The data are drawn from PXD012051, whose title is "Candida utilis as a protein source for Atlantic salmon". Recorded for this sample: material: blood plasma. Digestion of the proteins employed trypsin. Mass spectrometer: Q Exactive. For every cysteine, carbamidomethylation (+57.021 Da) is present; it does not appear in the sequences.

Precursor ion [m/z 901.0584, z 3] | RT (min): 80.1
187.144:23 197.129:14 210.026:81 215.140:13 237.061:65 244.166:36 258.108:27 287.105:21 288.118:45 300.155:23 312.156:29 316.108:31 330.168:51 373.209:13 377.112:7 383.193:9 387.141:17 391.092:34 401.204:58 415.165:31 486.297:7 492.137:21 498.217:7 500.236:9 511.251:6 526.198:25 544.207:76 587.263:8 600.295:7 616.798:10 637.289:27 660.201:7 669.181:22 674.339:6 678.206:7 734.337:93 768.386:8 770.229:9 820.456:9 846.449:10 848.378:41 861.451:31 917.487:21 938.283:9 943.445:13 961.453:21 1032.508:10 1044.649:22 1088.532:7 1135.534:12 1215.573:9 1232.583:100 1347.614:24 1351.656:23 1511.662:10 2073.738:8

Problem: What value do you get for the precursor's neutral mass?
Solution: That works out to 2700.153 Da: (m/z − 1.00728) × 3.

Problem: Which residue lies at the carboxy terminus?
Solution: C = cysteine.

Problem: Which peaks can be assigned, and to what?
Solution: y2 +HC (316.108) | y3 +A (387.141) | y4 +I (500.236) | y5 +H (637.289) | y6 +P (734.337) | y7 +N (848.378) | y8 +I (961.453) | y10 +SS (1135.534) | y11 +P (1232.583) | y11 2+ (616.798) | y12 +D (1347.614) | b2 +LT (215.140) | b3 +D (330.168) | b4 +A (401.204) | y11-NH3 (1215.573) | b2-H2O (197.129) | b3-H2O (312.156) | b4-H2O (383.193) | a2 (187.144) | a4 (373.209) | internal TDA (288.118) | internal DAI (300.155) | internal TCD (377.112) | internal CDD (391.092) | internal TCDD (492.137)

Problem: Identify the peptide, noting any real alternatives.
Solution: LTDAIDATCDDYDPSSINPHIAHC, 0.99